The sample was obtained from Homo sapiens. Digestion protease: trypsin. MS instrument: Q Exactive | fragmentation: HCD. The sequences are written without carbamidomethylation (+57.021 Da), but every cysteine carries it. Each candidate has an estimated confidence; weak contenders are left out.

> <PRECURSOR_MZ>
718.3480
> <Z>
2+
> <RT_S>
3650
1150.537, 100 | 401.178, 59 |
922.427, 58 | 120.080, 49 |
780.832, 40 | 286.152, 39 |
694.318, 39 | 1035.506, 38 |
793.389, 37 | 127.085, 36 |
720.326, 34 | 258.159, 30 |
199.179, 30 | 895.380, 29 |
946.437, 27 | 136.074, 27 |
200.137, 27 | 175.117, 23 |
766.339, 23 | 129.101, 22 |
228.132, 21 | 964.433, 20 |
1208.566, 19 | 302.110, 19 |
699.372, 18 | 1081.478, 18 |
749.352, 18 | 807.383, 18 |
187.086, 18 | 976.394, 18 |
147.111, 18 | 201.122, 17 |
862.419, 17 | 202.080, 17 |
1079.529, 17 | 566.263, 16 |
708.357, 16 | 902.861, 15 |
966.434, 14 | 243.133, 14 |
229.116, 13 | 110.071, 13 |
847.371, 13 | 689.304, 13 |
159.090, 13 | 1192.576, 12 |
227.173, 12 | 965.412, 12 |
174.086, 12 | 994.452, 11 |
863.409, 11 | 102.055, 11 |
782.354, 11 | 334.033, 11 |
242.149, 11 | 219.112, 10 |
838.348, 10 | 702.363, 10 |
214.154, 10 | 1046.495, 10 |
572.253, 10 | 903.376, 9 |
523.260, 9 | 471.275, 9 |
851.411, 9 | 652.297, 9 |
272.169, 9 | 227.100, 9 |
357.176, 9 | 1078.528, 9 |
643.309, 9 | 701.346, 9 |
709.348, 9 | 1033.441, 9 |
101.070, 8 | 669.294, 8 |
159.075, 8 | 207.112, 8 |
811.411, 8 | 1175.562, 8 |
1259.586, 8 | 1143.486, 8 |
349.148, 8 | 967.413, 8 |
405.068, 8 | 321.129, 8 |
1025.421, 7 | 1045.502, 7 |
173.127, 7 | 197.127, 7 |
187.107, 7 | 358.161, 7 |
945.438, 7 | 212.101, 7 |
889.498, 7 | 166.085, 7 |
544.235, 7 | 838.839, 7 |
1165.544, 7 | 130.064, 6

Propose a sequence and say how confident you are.
VWDIEVQNNYR (confidence 0.99)

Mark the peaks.
m/z 1150.537: y9
m/z 401.178: b3
m/z 922.427: y7
m/z 286.152: b2
m/z 694.318: y5
m/z 1035.506: y8
m/z 793.389: y6
m/z 258.159: a2
m/z 136.074: immonium Y
m/z 175.117: y1
m/z 1081.478: b9-NH3
m/z 566.263: y4
m/z 159.090: immonium W
m/z 102.055: immonium E
m/z 357.176: internal EVQ
m/z 101.070: immonium Q
m/z 544.235: internal WDIE

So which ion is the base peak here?
m/z 1150.537 is labelled y9, which refers to the last 9 residues (DIEVQNNYR), charge 1+.

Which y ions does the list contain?
y1, y4, y5, y6, y7, y8 and y9.